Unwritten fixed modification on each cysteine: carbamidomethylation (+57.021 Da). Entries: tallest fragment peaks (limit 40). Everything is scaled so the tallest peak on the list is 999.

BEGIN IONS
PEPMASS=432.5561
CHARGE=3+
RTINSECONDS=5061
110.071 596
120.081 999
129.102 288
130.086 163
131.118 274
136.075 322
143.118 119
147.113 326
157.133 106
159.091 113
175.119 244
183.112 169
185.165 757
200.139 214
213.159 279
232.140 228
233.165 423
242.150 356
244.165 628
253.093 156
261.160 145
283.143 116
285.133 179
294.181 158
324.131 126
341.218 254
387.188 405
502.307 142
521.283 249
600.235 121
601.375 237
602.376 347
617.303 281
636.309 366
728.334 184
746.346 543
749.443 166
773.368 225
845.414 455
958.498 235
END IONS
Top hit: VIYFHDAFQR - high
Precursor error: +0.5 ppm
From protein: Layilin (Layn, Q8C351)
Position in protein: 52-61
Precursor neutral mass: 1294.646 Da
Peak assignments: F immonium at 120.08 | a2 at 185.17 | H immonium at 110.07 | y6^2 at 387.19 | y5 at 636.31 | Y immonium at 136.08 | b2 at 213.16 | y4 at 521.28 | y1 at 175.12 | y6 at 773.37 | internal HDA at 324.13

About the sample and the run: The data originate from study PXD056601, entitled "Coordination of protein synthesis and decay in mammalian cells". The sample was obtained from Mus musculus. FASP digestion (TCEP reduction, iodoacetamide alkylation, trypsin/LysC), C18 StageTip desalting; nanoLC on 50 cm C18 column, 150 min gradient, Orbitrap Exploris 480, data-dependent HCD acquisition, label-free quantification. Digestion of the proteins employed trypsin. Instrument and fragmentation method: Orbitrap Exploris 480, HCD.